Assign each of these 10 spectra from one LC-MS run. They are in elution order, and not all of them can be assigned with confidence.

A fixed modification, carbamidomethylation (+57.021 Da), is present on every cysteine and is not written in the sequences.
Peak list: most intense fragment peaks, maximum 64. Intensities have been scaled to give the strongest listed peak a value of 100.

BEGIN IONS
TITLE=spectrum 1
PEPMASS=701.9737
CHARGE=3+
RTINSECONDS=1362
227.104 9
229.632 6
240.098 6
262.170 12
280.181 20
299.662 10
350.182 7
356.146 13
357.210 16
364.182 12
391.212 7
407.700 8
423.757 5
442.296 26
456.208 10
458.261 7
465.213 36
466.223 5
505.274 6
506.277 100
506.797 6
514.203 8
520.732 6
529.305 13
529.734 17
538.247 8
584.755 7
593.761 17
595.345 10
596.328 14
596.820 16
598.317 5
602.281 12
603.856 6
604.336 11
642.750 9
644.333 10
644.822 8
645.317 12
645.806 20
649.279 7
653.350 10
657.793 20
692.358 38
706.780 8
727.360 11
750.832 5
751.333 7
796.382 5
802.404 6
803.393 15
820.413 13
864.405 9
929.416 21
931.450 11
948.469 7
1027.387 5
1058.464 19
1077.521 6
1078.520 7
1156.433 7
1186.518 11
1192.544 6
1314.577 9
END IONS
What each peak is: 506.277 y4, 692.358 y5, 465.213 b9-H3PO4(2+), 929.416 b9-H3PO4, 280.181 y2, 657.793 b12-H3PO4(2+), 1058.464 b10-H3PO4, 593.761 b11-H3PO4(2+), 529.734 b10-H3PO4(2+), 357.210 b3, 803.393 y6-NH3, 820.413 y6, 356.146 internal PEE, 364.182 b7-H3PO4(2+), 262.170 y2-H2O, 931.450 y7-NH3, 1186.518 b11-H3PO4, 727.360 b7-H3PO4, 299.662 b6-H3PO4(2+), 642.750 b11(2+), 227.104 internal PE, 1314.577 b12-H3PO4, 514.203 b9(2+), 706.780 b12(2+), 407.700 b8-H3PO4(2+), 948.469 y7, 458.261 b4, 751.333 b13-H3PO4(2+) isotope, 1078.520 y8 isotope, 391.212 y3-H2O, 1156.433 b10, 1077.521 y8, 802.404 y6-H2O, 1192.544 y9, 229.632 b4(2+), 750.832 b13-H3PO4(2+), 1027.387 b9, 598.317 b6-H3PO4, 466.223 y7-NH3(2+)
Ranking:
* R(+6)GHTAS(ph)ESDEQQWPEEK(+4) 98%

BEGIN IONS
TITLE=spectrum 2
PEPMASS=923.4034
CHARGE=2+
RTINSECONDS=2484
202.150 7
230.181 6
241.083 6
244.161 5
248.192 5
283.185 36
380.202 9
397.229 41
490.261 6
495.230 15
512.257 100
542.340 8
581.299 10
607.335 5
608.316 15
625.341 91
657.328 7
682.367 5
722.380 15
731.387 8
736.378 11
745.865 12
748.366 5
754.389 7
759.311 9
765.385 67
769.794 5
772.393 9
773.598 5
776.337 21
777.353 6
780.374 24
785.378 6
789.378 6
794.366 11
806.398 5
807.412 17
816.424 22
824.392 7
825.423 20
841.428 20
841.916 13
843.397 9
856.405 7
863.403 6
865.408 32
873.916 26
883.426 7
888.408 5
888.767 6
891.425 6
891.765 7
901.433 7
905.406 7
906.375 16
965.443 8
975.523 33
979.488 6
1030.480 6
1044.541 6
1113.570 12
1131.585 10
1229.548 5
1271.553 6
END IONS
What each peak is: 765.385 y7, 975.523 y9, 780.374 y14-H3PO4(2+), 745.865 y13(2+), 1131.585 y11-H3PO4, 581.299 y5, 1044.541 y10-H3PO4, 1229.548 y11, 748.366 y7-NH3
Ranking:
* TSS(ph)K(+4)ESS(ph)PIPSPTSDR(+6) 25%
* T(ph)SSK(+4)ESS(ph)PIPSPTSDR(+6) 25%
* TSS(ph)K(+4)ES(ph)SPIPSPTSDR(+6) 10%
* TS(ph)SK(+4)ESS(ph)PIPSPTSDR(+6) 10%

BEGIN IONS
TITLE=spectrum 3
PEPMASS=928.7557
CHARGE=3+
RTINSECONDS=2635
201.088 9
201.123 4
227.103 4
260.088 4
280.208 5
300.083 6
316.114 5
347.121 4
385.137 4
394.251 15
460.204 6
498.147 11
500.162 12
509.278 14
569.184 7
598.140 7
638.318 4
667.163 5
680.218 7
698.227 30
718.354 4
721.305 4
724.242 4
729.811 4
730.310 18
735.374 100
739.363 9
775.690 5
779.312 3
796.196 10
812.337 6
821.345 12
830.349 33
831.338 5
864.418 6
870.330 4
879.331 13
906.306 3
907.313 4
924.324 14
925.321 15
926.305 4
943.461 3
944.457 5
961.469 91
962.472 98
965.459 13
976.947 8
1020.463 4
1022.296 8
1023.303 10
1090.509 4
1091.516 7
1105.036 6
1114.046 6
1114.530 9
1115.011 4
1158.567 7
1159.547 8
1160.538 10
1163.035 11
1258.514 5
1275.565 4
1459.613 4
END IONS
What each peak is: 1163.035 y21(2+), 976.947 y17(2+), 1158.567 y10, 460.204 b5, 1114.046 y21-H3PO4(2+), 201.123 b2, 1020.463 y18(2+)
Ranking:
* LSSGDPSTSPSLSQTT(ph)PSK(+4)DTDDQSR(+6) 40%
* LSSGDPSTSPSLSQT(ph)TPSK(+4)DTDDQSR(+6) 10%
* LSSGDPSTSPSLS(ph)QTTPSK(+4)DTDDQSR(+6) 5%

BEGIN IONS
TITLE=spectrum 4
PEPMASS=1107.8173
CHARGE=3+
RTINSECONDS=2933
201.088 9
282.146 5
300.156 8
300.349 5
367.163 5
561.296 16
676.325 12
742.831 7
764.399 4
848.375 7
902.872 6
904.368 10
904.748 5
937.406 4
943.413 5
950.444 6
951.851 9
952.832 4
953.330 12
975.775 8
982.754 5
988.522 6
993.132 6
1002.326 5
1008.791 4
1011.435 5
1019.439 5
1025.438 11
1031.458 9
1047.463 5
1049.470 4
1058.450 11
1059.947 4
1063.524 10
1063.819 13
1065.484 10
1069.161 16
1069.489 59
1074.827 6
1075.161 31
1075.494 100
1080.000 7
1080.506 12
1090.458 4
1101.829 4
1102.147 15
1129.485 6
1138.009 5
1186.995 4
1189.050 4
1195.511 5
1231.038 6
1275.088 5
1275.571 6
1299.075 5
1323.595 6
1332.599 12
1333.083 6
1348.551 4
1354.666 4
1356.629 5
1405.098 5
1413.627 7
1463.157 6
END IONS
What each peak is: 1075.494 precursor-H3PO4(3+) isotope, 1075.161 precursor-H3PO4(3+), 561.296 y5, 1102.147 precursor-NH3(3+), 676.325 y6, 1080.506 y19-H3PO4(2+) isotope, 1065.484 b10, 201.088 b2, 300.156 b3, 1080.000 y19-H3PO4(2+), 848.375 y8, 1323.595 b23(2+), 1047.463 b10-H2O, 1299.075 y23-H3PO4(2+), 282.146 b3-H2O, 1101.829 precursor-H2O(3+), 764.399 b7, 1090.458 b19-H2O(2+)
Ranking:
* EAVVDLHADDS(ph)R(+6)ISEDETER(+6)NGDDGTHDK(+4) 50%
* EAVVDLHADDSR(+6)IS(ph)EDETER(+6)NGDDGTHDK(+4) 25%
* EAVVDLHADDSR(+6)ISEDET(ph)ER(+6)NGDDGTHDK(+4) 15%

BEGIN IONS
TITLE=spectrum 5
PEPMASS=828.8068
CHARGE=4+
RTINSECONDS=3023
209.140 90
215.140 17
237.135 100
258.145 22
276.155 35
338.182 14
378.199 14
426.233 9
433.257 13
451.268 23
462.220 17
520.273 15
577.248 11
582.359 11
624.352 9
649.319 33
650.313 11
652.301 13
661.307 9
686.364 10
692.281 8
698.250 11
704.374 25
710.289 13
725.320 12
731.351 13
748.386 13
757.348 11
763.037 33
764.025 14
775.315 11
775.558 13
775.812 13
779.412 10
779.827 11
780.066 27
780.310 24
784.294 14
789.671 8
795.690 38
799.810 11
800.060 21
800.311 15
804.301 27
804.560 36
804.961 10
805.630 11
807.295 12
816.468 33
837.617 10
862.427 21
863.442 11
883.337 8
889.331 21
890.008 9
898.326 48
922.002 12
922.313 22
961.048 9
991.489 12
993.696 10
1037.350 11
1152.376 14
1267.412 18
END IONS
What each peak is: 237.135 b2, 209.140 a2, 898.326 y16(2+), 276.155 y2, 804.301 precursor-H3PO4(4+), 704.374 b7-H3PO4, 451.268 b4, 922.313 y8, 258.145 y2-H2O, 889.331 y16-H2O(2+), 1267.412 y11, 462.220 y4, 215.140 internal TL, 1152.376 y10, 784.294 y14(2+), 338.182 b3, 710.289 b12-H3PO4(2+), 433.257 b4-H2O, 807.295 y7, 1037.350 y9, 577.248 y5, 698.250 y12(2+), 837.617 y21(3+), 692.281 y6
Ranking:
* HVTLPSS(ph)PRS(ph)NT(ph)PMGDKDDDDDDDADEK 70%
* HVTLPS(ph)SPRS(ph)NT(ph)PMGDKDDDDDDDADEK 15%
* HVTLPS(ph)S(ph)PRSNT(ph)PMGDKDDDDDDDADEK 5%

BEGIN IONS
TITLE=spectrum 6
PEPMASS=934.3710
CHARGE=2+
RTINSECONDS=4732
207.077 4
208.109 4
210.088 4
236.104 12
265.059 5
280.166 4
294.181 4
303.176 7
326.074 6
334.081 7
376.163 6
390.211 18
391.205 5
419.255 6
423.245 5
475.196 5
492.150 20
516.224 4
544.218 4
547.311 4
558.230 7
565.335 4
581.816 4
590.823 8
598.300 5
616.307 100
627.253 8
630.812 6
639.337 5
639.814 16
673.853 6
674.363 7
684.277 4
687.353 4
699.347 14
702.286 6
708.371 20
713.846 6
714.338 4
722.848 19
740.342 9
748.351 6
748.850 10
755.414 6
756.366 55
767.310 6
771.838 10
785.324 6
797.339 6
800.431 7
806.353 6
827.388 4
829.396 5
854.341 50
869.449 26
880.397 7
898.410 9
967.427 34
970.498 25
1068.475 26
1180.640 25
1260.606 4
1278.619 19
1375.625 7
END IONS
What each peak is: 616.307 y5, 756.366 y7-H3PO4, 854.341 y7, 967.427 y8, 1068.475 y9, 869.449 y8-H3PO4, 970.498 y9-H3PO4, 1180.640 y11-H3PO4, 492.150 b5-H3PO4, 722.848 y13-H3PO4(2+), 1278.619 y11, 390.211 y3, 639.814 y11(2+), 699.347 y6-H3PO4, 771.838 y13(2+), 590.823 y11-H3PO4(2+), 303.176 y2, 630.812 y11-H2O(2+), 326.074 b3, 806.353 y14-H3PO4(2+), 702.286 b7-H3PO4, 475.196 internal PS(ph)PL, 598.300 y5-H2O, 265.059 internal S(ph)P, 1260.606 y11-H2O
Ranking:
* ASS(ph)PS(ph)PLTIGT(ph)PESQR 90%
* AS(ph)SPS(ph)PLTIGT(ph)PESQR 10%

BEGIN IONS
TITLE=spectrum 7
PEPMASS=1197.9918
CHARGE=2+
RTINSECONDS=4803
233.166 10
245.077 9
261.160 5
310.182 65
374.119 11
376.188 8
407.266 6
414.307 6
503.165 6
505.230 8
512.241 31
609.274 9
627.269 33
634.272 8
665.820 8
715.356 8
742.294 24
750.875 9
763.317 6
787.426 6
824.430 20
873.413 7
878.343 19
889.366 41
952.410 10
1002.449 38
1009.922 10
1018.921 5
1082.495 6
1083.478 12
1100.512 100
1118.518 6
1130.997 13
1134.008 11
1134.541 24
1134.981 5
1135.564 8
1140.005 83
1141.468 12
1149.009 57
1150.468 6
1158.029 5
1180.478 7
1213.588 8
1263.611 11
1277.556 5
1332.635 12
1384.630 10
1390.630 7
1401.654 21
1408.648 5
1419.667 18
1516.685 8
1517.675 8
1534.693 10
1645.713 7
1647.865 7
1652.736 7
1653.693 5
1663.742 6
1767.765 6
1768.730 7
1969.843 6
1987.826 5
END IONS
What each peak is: 310.182 y2, 1149.009 precursor-H3PO4(2+), 889.366 y7, 1002.449 y8, 627.269 y5, 512.241 y4, 742.294 y6, 878.343 b7, 1419.667 y12-H3PO4, 1332.635 y11-H3PO4, 1263.611 y10, 374.119 internal DEE, 1534.693 y13-H3PO4, 233.166 a2, 245.077 internal DE, 634.272 b5, 376.188 b3, 505.230 b4, 1768.730 b14, 503.165 internal DEEE, 1663.742 y14-H3PO4, 763.317 b6, 1018.921 y17-H3PO4(2+), 1408.648 b12-H3PO4, 1653.693 b13, 261.160 b2, 1987.826 b17-H3PO4
Ranking:
* LFDEEEDSS(ph)EK(+4)LFDDSDER(+6) 80%
* LFDEEEDS(ph)SEK(+4)LFDDSDER(+6) 15%

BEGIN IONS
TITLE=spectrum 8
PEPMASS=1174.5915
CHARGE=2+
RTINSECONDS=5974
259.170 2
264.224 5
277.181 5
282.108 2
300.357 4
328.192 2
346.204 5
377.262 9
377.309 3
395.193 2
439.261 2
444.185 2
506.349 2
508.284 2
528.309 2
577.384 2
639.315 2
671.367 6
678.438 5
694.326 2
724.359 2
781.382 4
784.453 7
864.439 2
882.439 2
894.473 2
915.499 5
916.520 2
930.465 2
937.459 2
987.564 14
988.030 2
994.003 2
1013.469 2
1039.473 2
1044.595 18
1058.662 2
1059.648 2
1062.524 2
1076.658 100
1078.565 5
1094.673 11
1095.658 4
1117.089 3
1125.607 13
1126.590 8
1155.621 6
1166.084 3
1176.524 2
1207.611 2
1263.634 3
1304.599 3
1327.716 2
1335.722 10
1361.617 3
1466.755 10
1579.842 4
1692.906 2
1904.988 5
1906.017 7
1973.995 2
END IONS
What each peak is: 1044.595 y10, 987.564 y9, 1125.607 precursor-H3PO4(2+), 1335.722 y12, 1466.755 y13, 784.453 b8-H3PO4, 1155.621 y11-NH3, 671.367 b7-H3PO4, 1904.988 y17, 264.224 y2, 277.181 b3, 915.499 b9-H3PO4, 678.438 y6, 346.204 b4-H3PO4, 1078.565 b10-H3PO4, 1579.842 y14, 1361.617 b12, 1263.634 b12-H3PO4, 377.309 y3, 1166.084 precursor-NH3(2+), 1304.599 b11, 1973.995 y18-H3PO4, 506.349 y4, 444.185 b4, 1692.906 y15, 882.439 b8, 577.384 y5, 1013.469 b9, 1176.524 b10, 994.003 b19-H3PO4(2+), 937.459 b18-H3PO4(2+), 259.170 b3-H2O
Ranking:
* GSK(+4)S(ph)PDLLMYQGPPDTAEIIK(+4) 98%

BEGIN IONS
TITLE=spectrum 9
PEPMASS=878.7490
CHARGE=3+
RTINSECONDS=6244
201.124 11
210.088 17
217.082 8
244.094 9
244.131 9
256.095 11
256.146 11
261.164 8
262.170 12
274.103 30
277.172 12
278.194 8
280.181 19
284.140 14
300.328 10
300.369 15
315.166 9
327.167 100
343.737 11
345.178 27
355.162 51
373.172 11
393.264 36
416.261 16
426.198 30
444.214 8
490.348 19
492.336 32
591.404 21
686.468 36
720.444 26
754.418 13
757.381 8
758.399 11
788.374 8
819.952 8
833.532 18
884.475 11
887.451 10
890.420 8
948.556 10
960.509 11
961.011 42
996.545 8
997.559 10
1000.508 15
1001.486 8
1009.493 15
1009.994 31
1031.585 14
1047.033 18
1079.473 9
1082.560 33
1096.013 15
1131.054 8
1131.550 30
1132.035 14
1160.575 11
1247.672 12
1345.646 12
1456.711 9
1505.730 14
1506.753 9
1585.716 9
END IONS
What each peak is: 355.162 b4-H2O, 961.011 y16-H3PO4(2+), 393.264 y3, 1082.560 y19-H3PO4(2+), 492.336 y4, 1009.994 y16(2+), 274.103 b3, 426.198 b5-H2O, 1131.550 y19(2+), 345.178 a4, 720.444 y6, 591.404 y5, 280.181 y2, 1047.033 y18-H3PO4(2+), 833.532 y7, 416.261 internal PWK(+4), 1096.013 y18(2+), 1031.585 y9-H3PO4, 284.140 internal PW, 1345.646 y11, 262.170 y2-H2O, 1247.672 y11-H3PO4, 256.095 b3-H2O, 373.172 b4, 256.146 internal PW-CO, 948.556 y8, 1585.716 y13-H2O, 315.166 internal SGVA, 244.094 internal AGD, 244.131 internal SGV, 1001.486 y16-NH3(2+), 444.214 b5, 217.082 b2
Ranking:
* ESGVAGDPWK(+4)EETDT(ph)DLEVVLEK(+4) 80%
* ESGVAGDPWK(+4)EET(ph)DTDLEVVLEK(+4) 20%

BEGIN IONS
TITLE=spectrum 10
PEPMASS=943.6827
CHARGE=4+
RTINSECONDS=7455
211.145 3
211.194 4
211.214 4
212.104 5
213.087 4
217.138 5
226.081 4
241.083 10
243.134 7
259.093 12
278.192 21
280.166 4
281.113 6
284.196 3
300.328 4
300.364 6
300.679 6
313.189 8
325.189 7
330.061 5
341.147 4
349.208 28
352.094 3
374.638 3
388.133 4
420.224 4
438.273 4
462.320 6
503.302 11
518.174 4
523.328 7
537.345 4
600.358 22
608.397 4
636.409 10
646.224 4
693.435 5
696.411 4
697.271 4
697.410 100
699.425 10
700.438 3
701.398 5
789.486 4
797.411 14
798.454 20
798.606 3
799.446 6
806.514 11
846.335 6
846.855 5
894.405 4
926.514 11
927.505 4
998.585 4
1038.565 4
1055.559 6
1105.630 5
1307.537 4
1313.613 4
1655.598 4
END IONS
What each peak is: 697.410 y6, 349.208 y6(2+), 600.358 y5, 278.192 y2, 798.454 y7, 259.093 internal EE, 503.302 y4, 926.514 y8, 806.514 b8, 636.409 b6, 241.083 internal EE-H2O, 313.189 b3, 523.328 b5, 325.189 internal NPL, 300.679 y5(2+), 1055.559 y9, 693.435 b7, 212.104 internal NP, 420.224 internal PPPQ, 438.273 internal NPLI, 789.486 b8-NH3, 388.133 internal EEE, 284.196 internal LIG, 211.145 internal PL
Ranking:
* VVNPLIGLLGEYGGDS(ph)DYEEEEEEEQTPPPQPR(+6) 55%
* VVNPLIGLLGEY(ph)GGDSDYEEEEEEEQTPPPQPR(+6) 15%
* VVNPLIGLLGEYGGDSDY(ph)EEEEEEEQTPPPQPR(+6) 15%

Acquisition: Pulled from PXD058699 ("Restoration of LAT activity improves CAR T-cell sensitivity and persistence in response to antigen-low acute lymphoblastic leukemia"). Species sampled: Homo sapiens. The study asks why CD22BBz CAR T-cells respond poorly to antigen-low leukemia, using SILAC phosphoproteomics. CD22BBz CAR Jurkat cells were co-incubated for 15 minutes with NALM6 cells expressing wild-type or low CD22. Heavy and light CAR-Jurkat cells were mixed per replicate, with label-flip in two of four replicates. SDS/TCEP lysis, SP3 digestion with Lys-C/trypsin, TiO2 then Fe-NTA phosphopeptide enrichment, high-pH C18 fractionation into 12 concatenated fractions; SILAC (light/medium/heavy) analysed on Q Exactive HF-X. Sample conditions: strain: Jurkat (CD22BBz CAR clone) co-incubated with NALM6; material: cells; time: 15 min co-incubation; extract: phosphopeptides (TiO2 and Fe-NTA enrichment); fraction: high pH fraction 6. Digest: trypsin. For these measurements the instrument was Q Exactive HF-X and fragmentation was done by HCD.